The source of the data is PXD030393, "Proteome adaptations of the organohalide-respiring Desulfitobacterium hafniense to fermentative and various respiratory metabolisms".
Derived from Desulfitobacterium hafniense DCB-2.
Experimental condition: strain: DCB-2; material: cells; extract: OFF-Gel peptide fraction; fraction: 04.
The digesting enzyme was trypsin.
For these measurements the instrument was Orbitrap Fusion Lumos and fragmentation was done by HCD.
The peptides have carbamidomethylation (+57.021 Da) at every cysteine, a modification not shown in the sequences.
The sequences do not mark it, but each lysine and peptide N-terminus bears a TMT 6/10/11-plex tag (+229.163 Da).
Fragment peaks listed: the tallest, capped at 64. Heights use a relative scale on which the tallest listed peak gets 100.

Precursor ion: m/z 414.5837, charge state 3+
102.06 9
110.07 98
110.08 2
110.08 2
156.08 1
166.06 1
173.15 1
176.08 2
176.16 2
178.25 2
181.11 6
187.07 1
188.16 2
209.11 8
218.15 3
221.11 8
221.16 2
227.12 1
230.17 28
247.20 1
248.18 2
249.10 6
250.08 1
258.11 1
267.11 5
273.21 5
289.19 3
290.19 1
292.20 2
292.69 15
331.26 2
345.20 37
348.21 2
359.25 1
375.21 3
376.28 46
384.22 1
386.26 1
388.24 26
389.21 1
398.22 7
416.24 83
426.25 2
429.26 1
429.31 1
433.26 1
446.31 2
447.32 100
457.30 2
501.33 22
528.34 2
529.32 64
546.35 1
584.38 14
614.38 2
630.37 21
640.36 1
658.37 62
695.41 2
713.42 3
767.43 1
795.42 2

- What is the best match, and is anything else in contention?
  DALEHAK (confidence 0.99)

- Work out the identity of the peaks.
  102.06 immonium E, 110.07 immonium H, 181.11 int(HA-CO), 209.11 int(HA), 230.17 whole tag, 249.10 int(EH-H2O), 267.11 int(EH), 292.69 y3++, 345.20 b1, 348.21 y4-H2O++, 359.25 y1-NH3, 376.28 y1, 388.24 a2, 389.21 b5-H2O++, 398.22 b5++, 416.24 b2, 429.31 y2-H2O, 447.32 y2, 501.33 a3, 529.32 b3, 584.38 y3, 630.37 a4, 640.36 b4-H2O, 658.37 b4, 695.41 y4-H2O, 713.42 y4, 767.43 a5, 795.42 b5

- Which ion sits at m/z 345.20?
  For m/z 345.20, the assignment is b1: the first residue (D), charge 1+.